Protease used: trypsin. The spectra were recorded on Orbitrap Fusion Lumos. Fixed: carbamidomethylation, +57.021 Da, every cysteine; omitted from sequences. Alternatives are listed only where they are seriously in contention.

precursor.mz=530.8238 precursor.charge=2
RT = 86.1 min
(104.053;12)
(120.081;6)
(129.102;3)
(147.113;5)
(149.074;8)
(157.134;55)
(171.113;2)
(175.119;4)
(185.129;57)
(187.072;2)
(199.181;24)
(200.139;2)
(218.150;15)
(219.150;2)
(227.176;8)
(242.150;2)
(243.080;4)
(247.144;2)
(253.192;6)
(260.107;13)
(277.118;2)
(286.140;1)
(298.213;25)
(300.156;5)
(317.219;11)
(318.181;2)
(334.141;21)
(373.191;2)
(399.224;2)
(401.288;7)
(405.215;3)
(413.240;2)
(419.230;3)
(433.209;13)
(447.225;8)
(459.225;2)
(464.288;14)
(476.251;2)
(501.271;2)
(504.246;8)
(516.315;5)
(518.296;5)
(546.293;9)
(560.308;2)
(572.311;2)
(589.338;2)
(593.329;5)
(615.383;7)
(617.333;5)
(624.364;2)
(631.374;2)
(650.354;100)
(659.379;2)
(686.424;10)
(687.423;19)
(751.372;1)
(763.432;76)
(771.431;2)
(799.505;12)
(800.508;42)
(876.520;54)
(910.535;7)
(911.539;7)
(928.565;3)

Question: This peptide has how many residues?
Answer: 9 residues.

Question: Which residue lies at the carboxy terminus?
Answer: Lysine, written K.

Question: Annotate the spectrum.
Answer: 147.113 -> y1+ | 650.354 -> y5+ | 763.432 -> y6+ | 876.520 -> y7+ | 185.129 -> b2+ | 298.213 -> b3+ | 129.102 -> y1-H2O+ | 157.134 -> a2+ | 199.181 -> int LI-CO | 227.176 -> int LI | 277.118 -> int EF | 504.246 -> int IEFN | 120.081 -> imm. F

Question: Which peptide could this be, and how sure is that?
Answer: ALIIEFNLK, 0.98
Probable second peptide in the scan: MQLAVDLLR [z=2] - 175.119 -> y1+ | 260.107 -> b2+ | 373.191 -> b3+ | 401.288 -> y3+ | 516.315 -> y4+ | 615.383 -> y5+ | 686.424 -> y6+ | 799.505 -> y7+